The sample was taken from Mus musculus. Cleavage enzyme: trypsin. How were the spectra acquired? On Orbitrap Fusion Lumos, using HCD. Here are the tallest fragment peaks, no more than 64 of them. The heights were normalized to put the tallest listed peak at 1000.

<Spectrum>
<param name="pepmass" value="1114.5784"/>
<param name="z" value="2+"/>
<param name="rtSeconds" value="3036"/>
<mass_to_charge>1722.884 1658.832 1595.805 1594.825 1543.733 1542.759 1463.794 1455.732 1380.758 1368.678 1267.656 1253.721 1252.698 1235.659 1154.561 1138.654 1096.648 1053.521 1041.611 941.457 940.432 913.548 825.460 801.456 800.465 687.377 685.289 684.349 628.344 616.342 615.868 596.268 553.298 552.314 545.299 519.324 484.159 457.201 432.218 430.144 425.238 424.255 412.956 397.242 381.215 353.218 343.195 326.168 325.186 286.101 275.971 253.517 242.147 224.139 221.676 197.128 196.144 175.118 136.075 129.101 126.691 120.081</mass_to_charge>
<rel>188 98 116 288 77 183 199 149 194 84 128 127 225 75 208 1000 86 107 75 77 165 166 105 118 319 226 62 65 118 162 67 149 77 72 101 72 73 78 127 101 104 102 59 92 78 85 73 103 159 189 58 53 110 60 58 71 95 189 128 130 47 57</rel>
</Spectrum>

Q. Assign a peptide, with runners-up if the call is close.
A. QLTVQMM[+15.9949]QNPQILAALQER [highly likely] / QLTVQM[+15.9949]MQNPQILAALQER [less likely]
These differ only in where the modification sits.

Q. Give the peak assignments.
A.
* 175.118 = y1
* 224.139 = b2-H2O
* 242.147 = b2
* 325.186 = b3-H2O
* 326.168 = b3-NH3
* 343.195 = b3
* 424.255 = b4-H2O
* 425.238 = b4-NH3
* 432.218 = y3
* 545.299 = y4
* 552.314 = b5-H2O
* 553.298 = b5-NH3
* 616.342 = y5
* 684.349 = b6-NH3
* 687.377 = y6
* 800.465 = y7
* 913.548 = y8
* 1041.611 = y9
* 1138.654 = y10
* 1235.659 = y11-NH3
* 1252.698 = y11
* 1380.758 = y12
* 1463.794 = y13-CH4SO
* 1594.825 = b14-H2O
* 1595.805 = b14-NH3
* 1658.832 = y14
* 1722.884 = y15-CH4SO

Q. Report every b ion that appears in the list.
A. b2 and b3.

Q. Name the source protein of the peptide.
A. Nucleosome assembly protein 1-like 1 (Nap1l1, P28656), residues 37 to 55.